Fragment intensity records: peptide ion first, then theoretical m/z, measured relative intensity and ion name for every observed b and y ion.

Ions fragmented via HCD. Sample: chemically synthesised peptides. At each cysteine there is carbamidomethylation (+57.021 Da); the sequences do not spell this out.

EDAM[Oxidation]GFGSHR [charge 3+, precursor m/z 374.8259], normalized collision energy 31
156.593	9	y2²⁺
175.119	43	y1
200.109	6	y3²⁺
228.619	14	y4²⁺
245.077	4	b2
302.154	17	y5²⁺
312.178	20	y2
330.664	23	y6²⁺
399.210	15	y3
404.182	12	y7²⁺
456.231	100	y4
603.300	13	y5
660.321	48	y6
807.357	1	y7

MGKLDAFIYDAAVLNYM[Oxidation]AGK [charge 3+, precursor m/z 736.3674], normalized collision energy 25
147.113	3	y1
189.069	1	b2
204.134	8	y2
275.171	12	y3
317.164	3	b3
350.160	1	y6²⁺
382.194	2	b7²⁺
406.702	7	y7²⁺
422.207	9	y4
430.248	2	b4
438.736	5	b8²⁺
456.236	8	y8²⁺
491.755	3	y9²⁺
520.268	2	b9²⁺
527.273	2	y10²⁺
545.275	5	b5
577.781	37	b10²⁺
584.787	1	y11²⁺
585.270	19	y5
613.300	29	b11²⁺
616.312	9	b6
648.818	25	b12²⁺
666.319	2	y12²⁺
698.352	9	b13²⁺
699.313	72	y6
754.895	2	b14²⁺
763.381	27	b7
811.916	1	b15²⁺
812.397	100	y7
876.465	32	b8
893.448	2	b16²⁺
911.466	46	y8
966.965	1	b17²⁺
982.503	26	y9
1002.484	1	b18²⁺
1038.527	1	y19²⁺
1039.528	6	b9
1053.540	10	y10
1154.555	7	b10
1168.567	11	y11
1225.592	5	b11
1296.629	17	b12
1331.630	5	y12
1395.698	6	b13
1508.782	1	b14

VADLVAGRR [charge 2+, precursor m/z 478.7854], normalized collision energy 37
171.113	29	b2
175.119	55	y1
230.143	5	y4²⁺
279.677	11	y5²⁺
286.140	77	b3
331.220	2	y2
336.219	100	y6²⁺
388.242	9	y3
393.733	20	y7²⁺
399.224	15	b4
429.251	29	y8²⁺
459.279	33	y4
558.347	21	y5
569.329	1	b6
671.431	9	y6
782.452	5	b8
786.458	12	y7
857.495	8	y8